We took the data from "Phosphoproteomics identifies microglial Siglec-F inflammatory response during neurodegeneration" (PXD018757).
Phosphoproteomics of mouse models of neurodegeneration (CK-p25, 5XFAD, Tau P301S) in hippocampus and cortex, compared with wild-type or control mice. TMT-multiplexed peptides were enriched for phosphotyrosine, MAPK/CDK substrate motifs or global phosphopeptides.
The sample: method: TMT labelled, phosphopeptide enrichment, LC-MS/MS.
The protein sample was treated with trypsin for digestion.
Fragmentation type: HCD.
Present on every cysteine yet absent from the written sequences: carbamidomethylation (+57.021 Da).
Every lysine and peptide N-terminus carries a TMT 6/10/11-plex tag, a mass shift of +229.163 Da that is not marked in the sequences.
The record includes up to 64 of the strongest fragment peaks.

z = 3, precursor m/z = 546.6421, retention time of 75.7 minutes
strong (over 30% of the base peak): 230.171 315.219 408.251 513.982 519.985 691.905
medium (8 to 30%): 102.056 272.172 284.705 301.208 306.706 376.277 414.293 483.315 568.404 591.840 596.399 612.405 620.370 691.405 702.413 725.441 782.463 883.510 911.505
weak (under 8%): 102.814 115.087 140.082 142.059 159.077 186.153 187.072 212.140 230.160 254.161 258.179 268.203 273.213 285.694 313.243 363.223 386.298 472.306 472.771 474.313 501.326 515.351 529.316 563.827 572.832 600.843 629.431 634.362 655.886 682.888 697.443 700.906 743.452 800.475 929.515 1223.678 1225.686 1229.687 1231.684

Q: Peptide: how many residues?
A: Length: 10 residues.

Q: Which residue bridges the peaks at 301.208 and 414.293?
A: The peaks are 113.085 apart, matching leucine or isoleucine (L/I) with residue mass 113.084.

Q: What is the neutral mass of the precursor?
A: Subtract 1.00728 from the m/z and multiply the result by 3: 1636.904 Da.

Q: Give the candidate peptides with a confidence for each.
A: AIS(+79.97)LEGEPRK - confident

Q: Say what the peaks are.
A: immonium E = 102.056; internal EG-CO = 159.077; internal EG = 187.072; tag ion = 230.171; internal PR = 254.161; y2-NH3++ = 258.179; a1 = 273.213; b1 = 301.208; y3-NH3++ = 306.706; y3++ = 315.219; y1 = 376.277; a2 = 386.298; y5++ = 408.251; b2 = 414.293; y6++ = 472.771; b3-H3PO4 = 483.315; precursor-H3PO4+++ = 513.982; y2-NH3 = 515.351; y7++ = 529.316; y8-H3PO4++ = 563.827; b4-H3PO4 = 596.399; y3-NH3 = 612.405; y9-H3PO4++ = 620.370; y3 = 629.431; b5-H3PO4 = 725.441; b6-H3PO4 = 782.463; b7-H3PO4 = 911.505